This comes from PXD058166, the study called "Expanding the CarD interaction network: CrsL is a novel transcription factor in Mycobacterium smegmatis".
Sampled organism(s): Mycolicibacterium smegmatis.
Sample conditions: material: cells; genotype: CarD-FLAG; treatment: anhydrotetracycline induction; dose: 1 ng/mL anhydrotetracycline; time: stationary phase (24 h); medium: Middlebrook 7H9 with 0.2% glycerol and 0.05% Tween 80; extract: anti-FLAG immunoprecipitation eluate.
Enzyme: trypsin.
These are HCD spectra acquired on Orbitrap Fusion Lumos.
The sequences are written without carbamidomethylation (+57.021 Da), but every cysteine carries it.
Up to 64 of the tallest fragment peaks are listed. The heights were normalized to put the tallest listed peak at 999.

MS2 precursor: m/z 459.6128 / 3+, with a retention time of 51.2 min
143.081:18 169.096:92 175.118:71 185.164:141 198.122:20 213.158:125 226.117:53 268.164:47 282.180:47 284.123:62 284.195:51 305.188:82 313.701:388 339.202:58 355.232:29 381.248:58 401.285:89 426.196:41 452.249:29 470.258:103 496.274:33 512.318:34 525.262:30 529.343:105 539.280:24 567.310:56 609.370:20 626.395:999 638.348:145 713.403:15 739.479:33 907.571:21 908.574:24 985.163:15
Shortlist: {"VIAADPAIPQLLR": "confident, 99%"}
PTMs: none | Elemental formula: C63H109N17O17 | Calculated mass: 1375.8187 Da | Matched intensity: 92% | Bonds covered: 10 of 12 | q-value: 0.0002 | Protein match: Nitrilase/cyanide hydratase and apolipoprotein N-acyltransferase (MSMEG_3347, A0QXL6) | Location: 127-139 | Measured neutral mass: 1375.817 Da | Order taken from the database: V1-I2
Fragment matches: 175.118 y1 +R, 401.285 y3 +LL, 529.343 y4 +Q, 626.395 y5 +P, 313.701 y5^2, 739.479 y6 +I, 907.571 y8 +PA, 213.158 b2 +VI, 284.195 b3 +A, 355.232 b4 +A, 470.258 b5 +D, 567.310 b6 +P, 638.348 b7 +A, 512.318 y4-NH3, 609.370 y5-NH3, 305.188 y5-NH3^2, 452.249 b5-H2O, 185.164 a2, 143.081 int. AA, 169.096 int. PA, 198.122 int. PQ-CO, 226.117 int. PQ, 282.180 int. PAI, 284.123 int. ADP, 339.202 int. IPQ, 908.574 y8+i